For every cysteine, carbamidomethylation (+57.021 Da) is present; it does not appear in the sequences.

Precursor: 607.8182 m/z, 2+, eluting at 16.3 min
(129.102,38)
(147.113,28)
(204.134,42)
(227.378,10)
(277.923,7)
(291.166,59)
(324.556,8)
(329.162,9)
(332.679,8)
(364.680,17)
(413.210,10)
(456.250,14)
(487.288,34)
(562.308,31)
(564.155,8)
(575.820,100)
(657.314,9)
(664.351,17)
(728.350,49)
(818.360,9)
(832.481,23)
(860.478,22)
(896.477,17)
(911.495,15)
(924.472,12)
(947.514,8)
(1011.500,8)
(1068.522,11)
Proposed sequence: M[+15.9949]RPQQAPVSGK, probability 99%
Elemental formula: C50H87N17O16S | Calculated mass: 1213.6237 Da | Intensity explained: 82% | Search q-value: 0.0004 | Source protein: Golgin subfamily A member 7 (GOLGA7, Q7Z5G4) | Position in protein: 1-11 | Order not shown by the fragments: M1-R2, P3-Q5
Peaks accounted for: 129.102 is y1-H2O | 147.113 is y1 | 204.134 is y2 | 291.166 is y3 | 329.162 is b5^2+ | 364.680 is b6^2+ | 413.210 is b7^2+ | 456.250 is y9^2+ | 487.288 is y5 | 575.820 is precursor-CH4SO^2+ | 657.314 is b5 | 664.351 is b6-CH4SO | 728.350 is b6 | 860.478 is b8-CH4SO | 896.477 is a8 | 911.495 is y9 | 924.472 is b8 | 1011.500 is b9 | 1068.522 is b10

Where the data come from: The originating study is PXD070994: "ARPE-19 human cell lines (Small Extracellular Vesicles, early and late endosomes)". The sample under study is from Homo sapiens. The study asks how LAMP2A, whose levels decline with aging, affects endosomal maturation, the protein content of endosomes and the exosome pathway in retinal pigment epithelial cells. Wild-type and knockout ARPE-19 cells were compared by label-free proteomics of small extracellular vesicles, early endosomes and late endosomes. Recorded for this sample: strain: ARPE-19; material: small extracellular vesicles. Proteolytic enzyme: trypsin. The data come from Q Exactive HF.